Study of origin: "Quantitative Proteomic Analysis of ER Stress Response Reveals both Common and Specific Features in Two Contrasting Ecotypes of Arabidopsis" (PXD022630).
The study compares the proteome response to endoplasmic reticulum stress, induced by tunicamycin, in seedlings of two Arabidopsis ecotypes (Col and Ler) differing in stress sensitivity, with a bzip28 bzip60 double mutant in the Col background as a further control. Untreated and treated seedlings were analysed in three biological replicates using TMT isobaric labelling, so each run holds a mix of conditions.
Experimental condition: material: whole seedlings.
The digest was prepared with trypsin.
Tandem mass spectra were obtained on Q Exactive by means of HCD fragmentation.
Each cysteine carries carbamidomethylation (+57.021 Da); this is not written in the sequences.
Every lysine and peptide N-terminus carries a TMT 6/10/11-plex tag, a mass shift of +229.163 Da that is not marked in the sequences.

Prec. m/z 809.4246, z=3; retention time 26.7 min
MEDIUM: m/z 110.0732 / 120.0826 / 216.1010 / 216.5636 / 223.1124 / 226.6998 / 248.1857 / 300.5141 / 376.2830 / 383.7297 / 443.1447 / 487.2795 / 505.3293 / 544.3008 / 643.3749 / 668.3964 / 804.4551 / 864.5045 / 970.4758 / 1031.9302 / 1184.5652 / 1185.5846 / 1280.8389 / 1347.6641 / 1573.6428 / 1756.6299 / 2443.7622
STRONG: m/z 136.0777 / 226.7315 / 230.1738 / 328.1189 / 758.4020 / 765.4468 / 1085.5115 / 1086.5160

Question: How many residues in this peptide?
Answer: Length: 17 residues.

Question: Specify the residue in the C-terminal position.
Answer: Lysine, i.e. K.

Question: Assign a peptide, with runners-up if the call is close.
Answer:
* QEGVDPDDVYSQVPYEK [99%]

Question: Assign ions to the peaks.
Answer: 136.08 is imm(Y), 216.10 is internal SQ, 230.17 is tag ion, 328.12 is internal DPD, 376.28 is y1, 443.14 is internal DPDD, 487.28 is b2, 505.33 is y2, 544.30 is b3, 643.37 is b4, 668.40 is y3, 758.40 is b5, 765.45 is y4, 864.50 is y5, 970.48 is b7, 1085.51 is b8, 1086.52 is b8 iso1, 1184.57 is b9, 1185.58 is b9 iso1, 1347.66 is b10

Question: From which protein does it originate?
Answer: Leucine aminopeptidase (LKHA4, Q9FY49), residues 383 to 399; number of other genes with the same peptide: 3.